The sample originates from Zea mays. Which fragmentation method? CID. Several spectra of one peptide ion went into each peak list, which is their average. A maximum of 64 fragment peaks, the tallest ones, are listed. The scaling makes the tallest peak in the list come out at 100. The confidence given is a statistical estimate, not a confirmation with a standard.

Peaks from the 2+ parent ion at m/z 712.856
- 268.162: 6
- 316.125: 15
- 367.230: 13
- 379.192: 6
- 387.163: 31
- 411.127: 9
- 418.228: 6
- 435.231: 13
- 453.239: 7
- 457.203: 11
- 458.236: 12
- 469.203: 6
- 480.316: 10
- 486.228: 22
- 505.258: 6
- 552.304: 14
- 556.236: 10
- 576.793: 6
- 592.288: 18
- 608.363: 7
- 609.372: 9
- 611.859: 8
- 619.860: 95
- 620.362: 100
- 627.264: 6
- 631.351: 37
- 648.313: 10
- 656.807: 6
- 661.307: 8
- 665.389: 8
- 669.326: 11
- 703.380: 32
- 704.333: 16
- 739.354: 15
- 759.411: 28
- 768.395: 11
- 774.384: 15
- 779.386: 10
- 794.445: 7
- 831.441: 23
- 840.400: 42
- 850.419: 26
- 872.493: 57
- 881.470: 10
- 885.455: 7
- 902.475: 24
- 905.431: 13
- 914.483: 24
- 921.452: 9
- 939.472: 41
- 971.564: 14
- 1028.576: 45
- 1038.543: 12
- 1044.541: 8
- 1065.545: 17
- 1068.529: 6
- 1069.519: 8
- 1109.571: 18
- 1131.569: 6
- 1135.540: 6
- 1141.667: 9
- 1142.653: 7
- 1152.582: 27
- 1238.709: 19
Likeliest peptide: WEAVVTFSSPSSK, probability 99%
Formula: C65H97N15O21
Monoisotopic mass: 1423.6983 Da
Share of listed intensity explained: 23%
Residues the ladder does not order: W1-E2, P10-K13
Peaks accounted for:
- y4+, 418.228
- y5+, 505.258
- y6+, 592.288
- y7+, 739.354
- y8+, 840.400
- y9+, 939.472
- y10+, 1038.543
- y11+, 1109.571
- b2+, 316.125
- b3+, 387.163
- b4+, 486.228
- y9-H2O+, 921.452
- a4+, 458.236
- prec-NH3++, 704.333